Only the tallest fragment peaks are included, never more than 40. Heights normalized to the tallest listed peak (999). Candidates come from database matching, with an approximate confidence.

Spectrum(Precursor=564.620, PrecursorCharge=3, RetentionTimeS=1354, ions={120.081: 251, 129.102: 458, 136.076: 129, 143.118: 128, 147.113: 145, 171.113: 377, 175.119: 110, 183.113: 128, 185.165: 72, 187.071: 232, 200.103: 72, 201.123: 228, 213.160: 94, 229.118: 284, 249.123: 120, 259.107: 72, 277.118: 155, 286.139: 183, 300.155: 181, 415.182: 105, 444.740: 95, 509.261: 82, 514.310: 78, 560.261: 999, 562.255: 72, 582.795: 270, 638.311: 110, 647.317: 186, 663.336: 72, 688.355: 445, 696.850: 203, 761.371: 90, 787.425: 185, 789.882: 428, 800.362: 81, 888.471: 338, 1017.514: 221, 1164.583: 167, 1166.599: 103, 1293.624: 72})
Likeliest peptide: IGEVEFETVKPC[+57.0215]QR, confident, 99%
Elemental formula: C73H118N20O24S; Monoisotopic mass: 1690.8349 Da; Intensity explained: 82%; Bond coverage: 11 of 13; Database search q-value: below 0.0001; Protein match: Ferredoxin (VSAL_II0416, B6ER40); Position in protein: 202-215; Neutral mass: 1690.838 Da; Stretches of unproven order: P11-Q13
Peak identities: 175.119: y1; 560.261: y4; 688.355: y5; 787.425: y6; 888.471: y7; 444.740: y7++; 1017.514: y8; 509.261: y8++; 1164.583: y9; 582.795: y9++; 1293.624: y10; 647.317: y10++; 696.850: y11++; 761.371: y12++; 789.882: y13++; 171.113: b2; 300.155: b3; 638.311: y10-H2O++; 143.118: a2; 183.113: int. TV-H2O; 187.071: int. GE; 201.123: int. TV; 229.118: int. EV; 249.123: int. EF-CO; 259.107: int. EF-H2O; 277.118: int. EF; 286.139: int. GEV; 415.182: int. GEVE; 120.081: imm(F)

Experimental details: Sample source (organism): Aliivibrio salmonicida LFI1238. The study tests whether the fish pathogen Aliivibrio salmonicida LFI1238 can degrade and use chitin despite gene decay in its chitinolytic pathway. Proteomics was done on cultures grown on beta-chitin as the sole carbon source, split into supernatant, cell pellet and substrate-bound fractions, to detect the chitinase and lytic polysaccharide monooxygenases. Experimental condition: strain: LFI1238; medium: minimal medium with 1% beta-chitin as sole carbon source; time: mid-exponential phase. For digestion, trypsin was used. Acquired on Q Exactive with HCD.